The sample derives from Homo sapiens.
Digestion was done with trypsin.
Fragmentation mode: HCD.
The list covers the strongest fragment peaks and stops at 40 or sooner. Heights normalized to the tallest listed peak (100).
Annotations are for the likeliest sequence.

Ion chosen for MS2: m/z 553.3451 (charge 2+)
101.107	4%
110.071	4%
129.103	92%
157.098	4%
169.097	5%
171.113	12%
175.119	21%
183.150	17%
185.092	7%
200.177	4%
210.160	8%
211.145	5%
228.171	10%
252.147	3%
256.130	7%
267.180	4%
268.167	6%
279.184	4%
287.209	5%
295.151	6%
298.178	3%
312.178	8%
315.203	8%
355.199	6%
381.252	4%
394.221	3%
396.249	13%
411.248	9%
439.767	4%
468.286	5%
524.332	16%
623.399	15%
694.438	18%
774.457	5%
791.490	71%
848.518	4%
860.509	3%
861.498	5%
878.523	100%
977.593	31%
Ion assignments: y1 +R at 175.119, y2 +H at 312.178, y3 +V at 411.248, y4 +L at 524.332, y5 +V at 623.399, y6 +A at 694.438, y7 +P at 791.490, y7++ at 396.249, y8 +S at 878.523, y8++ at 439.767, y9 +V at 977.593, b2 +KV at 228.171, b3 +S at 315.203, y2-NH3 at 295.151, y3-NH3 at 394.221, y7-NH3 at 774.457, y8-H2O at 860.509, y8-NH3 at 861.498, b2-H2O at 210.160, b2-NH3 at 211.145, b3-NH3 at 298.178, a1 at 101.107, a2 at 200.177, a3 at 287.209, internal SP-CO at 157.098, internal PA at 169.097, internal AV at 171.113, internal SP at 185.092, internal SPA at 256.130, internal PAV at 268.167, internal VSPA at 355.199, internal PAVL at 381.252, imm. H at 110.071
Best hit: KVSPAVLVHR
Assignment confidence: 0.99
Modified residues: none
Molecular formula: C50H88N16O12
Precursor error: -1.0 ppm
Matched intensity: 77%
Bonds covered: 9 of 9